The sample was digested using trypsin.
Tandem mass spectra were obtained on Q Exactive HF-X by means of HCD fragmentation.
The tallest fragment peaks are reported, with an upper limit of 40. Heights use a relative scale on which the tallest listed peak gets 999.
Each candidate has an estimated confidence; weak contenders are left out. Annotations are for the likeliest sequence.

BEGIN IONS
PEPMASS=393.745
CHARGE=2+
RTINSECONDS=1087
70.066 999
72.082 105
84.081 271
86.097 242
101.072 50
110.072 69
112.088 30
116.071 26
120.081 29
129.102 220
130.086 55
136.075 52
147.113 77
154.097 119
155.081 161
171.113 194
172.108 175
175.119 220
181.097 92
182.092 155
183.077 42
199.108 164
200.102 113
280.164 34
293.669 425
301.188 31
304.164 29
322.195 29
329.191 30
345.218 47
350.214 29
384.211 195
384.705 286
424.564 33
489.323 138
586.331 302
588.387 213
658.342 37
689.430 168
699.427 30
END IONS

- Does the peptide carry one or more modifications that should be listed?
  None to report.

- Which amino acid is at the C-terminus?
  Residue: arginine (R).

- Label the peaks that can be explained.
  y(1) +R 175.119, y(5) 588.387, y(6) +T 689.430, y(6)++ 345.218, b(2) +PT 199.108, b(2)-H2O 181.097, b(3)-H2O 280.164, a(2) 171.113, Imm-P 70.066, Imm-V 72.082, Imm-K-NH3 84.081, Imm-R-NH3 112.088

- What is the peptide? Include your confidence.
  {"PTVSVKR": "very likely"}

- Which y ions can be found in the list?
  y1, y5 and y6.

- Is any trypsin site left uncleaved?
  The enzyme failed to cut after K6, giving a count of 1.

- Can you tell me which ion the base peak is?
  mz=70.066; ion=Imm-P; description=the immonium ion of proline

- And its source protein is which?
  Phenylalanine--tRNA ligase beta subunit (FARSB, Q9NSD9), residues 2 to 8.